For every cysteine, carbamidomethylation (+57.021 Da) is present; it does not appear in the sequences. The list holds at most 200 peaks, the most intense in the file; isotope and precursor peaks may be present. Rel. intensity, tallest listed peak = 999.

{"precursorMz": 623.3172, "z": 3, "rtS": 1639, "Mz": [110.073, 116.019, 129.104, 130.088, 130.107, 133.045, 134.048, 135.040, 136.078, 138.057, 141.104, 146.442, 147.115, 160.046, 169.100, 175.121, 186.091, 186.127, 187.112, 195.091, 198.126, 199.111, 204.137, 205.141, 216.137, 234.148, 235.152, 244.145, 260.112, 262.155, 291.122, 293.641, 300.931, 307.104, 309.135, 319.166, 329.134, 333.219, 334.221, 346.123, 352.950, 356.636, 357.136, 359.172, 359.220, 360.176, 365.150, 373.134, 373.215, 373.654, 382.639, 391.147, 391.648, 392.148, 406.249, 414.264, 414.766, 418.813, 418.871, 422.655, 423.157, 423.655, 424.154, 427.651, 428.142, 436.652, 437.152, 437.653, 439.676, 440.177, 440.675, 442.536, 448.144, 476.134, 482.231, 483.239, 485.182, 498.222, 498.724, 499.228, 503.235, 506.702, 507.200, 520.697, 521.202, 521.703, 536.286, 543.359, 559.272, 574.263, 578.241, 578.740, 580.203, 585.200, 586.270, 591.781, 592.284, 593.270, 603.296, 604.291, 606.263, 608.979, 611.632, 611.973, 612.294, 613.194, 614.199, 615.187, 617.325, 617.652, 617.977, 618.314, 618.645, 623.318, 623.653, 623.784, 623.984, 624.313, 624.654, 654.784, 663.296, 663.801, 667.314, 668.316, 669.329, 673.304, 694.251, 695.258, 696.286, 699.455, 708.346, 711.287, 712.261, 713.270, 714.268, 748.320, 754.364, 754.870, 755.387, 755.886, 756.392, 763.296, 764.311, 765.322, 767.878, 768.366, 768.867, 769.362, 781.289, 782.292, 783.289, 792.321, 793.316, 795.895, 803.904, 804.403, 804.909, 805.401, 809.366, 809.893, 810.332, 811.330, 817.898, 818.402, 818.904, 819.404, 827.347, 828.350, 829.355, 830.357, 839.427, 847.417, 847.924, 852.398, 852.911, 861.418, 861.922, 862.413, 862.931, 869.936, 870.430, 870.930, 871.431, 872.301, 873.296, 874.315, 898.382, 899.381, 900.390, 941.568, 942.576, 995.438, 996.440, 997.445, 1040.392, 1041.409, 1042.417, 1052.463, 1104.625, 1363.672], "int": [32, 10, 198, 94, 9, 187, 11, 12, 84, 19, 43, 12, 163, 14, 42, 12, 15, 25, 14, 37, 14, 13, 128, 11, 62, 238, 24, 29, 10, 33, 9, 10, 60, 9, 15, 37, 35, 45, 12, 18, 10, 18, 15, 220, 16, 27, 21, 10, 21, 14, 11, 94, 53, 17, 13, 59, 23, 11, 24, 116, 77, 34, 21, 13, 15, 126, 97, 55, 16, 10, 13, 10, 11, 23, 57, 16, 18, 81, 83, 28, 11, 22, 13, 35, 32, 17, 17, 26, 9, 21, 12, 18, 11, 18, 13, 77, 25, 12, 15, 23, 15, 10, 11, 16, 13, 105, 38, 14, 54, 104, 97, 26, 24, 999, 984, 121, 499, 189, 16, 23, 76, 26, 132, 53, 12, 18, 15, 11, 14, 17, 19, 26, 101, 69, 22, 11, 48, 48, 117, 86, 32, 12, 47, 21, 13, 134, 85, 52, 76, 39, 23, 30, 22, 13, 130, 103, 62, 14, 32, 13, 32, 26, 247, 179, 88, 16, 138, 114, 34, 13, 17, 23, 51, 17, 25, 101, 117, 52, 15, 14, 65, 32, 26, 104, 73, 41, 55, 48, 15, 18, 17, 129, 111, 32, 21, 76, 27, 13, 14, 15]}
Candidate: RSN[Deamidated]SGTCYNQRPIVSK
How sure: 0.99
Elemental formula: C76H126N26O27S | Explained intensity: 54% | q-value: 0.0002 | Taxon: Carnobacterium divergens | Precursor neutral mass: 1866.930 Da | Residues whose order the peaks leave open: R1-S2, S4-C7, P12-I13
Identified fragments:
y1-H2O+: 129.104
y1-NH3+: 130.088
y1-H2O+ isotope: 130.107
Imm-C(cam): 133.045
Imm-C(cam) isotope: 134.048
Imm-Y: 136.078
y1+: 147.115
y2-H2O+: 216.137
y2+: 234.148
y2+ isotope: 235.152
b2+: 244.145
b6-H2O++: 293.641
y3+: 333.219
y3+ isotope: 334.221
b3+: 359.172
b3+ isotope: 360.176
b7-H2O++: 373.654
y7++: 414.264
y7++ isotope: 414.766
y5+: 543.359
b6-H2O+: 586.270
prec+++: 623.318
prec+++ isotope: 623.653
prec+++ 2nd isotope: 623.984
prec+++ 3rd isotope: 624.313
b11-NH3++: 654.784
b11++: 663.296
b11++ isotope: 663.801
y6+: 699.455
y13++: 755.387
y13++ isotope: 755.886
y13++ 2nd isotope: 756.392
b7+: 764.311
b13++: 768.366
b13++ isotope: 768.867
y14-H2O++: 803.904
y14-H2O++ isotope: 804.403
y14-H2O++ 2nd isotope: 804.909
b14++: 817.898
b14++ isotope: 818.402
b14++ 2nd isotope: 818.904
b14++ 3rd isotope: 819.404
y15-H2O++: 847.417
b15-NH3++: 852.911
b15++: 861.418
b15++ isotope: 861.922
y8+: 941.568
y8+ isotope: 942.576
b9+: 1041.409
b9+ isotope: 1042.417
y9+: 1104.625

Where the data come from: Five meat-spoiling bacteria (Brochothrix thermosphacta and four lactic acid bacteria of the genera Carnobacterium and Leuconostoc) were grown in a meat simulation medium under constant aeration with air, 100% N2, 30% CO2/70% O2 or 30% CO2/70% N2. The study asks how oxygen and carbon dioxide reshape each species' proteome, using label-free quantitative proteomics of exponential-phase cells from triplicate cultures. Recorded for this sample: material: bacterial cells; medium: meat simulation medium; time: exponential growth phase. Digestion was done with trypsin. Instrument: Q Exactive HF-X; fragmentation: HCD.